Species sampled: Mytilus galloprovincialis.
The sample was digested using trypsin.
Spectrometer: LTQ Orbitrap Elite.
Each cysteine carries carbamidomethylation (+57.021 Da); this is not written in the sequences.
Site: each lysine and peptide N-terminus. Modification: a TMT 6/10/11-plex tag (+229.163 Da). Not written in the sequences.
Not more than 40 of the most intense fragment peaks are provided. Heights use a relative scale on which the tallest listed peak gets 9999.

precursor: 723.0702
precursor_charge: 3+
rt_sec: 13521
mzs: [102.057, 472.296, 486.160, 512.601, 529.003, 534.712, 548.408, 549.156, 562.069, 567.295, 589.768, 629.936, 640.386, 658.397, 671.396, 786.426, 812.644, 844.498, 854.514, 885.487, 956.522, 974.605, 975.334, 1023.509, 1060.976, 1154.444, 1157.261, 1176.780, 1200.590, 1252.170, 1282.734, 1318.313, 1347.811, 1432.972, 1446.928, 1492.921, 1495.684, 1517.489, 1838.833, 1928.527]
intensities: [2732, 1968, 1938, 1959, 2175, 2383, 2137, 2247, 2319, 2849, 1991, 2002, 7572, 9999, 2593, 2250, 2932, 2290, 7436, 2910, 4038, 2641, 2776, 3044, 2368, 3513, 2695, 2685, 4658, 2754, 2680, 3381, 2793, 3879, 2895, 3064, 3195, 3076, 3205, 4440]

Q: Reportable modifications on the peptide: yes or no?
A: The answer is no.

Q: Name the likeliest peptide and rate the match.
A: ELVSPVLEDAVDFLVHR [firm]

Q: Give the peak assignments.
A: 472.296 = b2, 640.386 = b4-H2O, 658.397 = b4, 671.396 = y5, 786.426 = y6, 854.514 = b6, 885.487 = y7, 956.522 = y8, 1200.590 = y10, 1282.734 = b10

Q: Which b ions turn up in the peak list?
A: b2, b4, b6 and b10.

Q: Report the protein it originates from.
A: CARD domain-containing protein (MGAL_10B000820, A0A8B6F939), residues 1205 to 1221 (other genes whose proteins hold it: 1).

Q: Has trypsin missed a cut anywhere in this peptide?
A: Zero missed sites.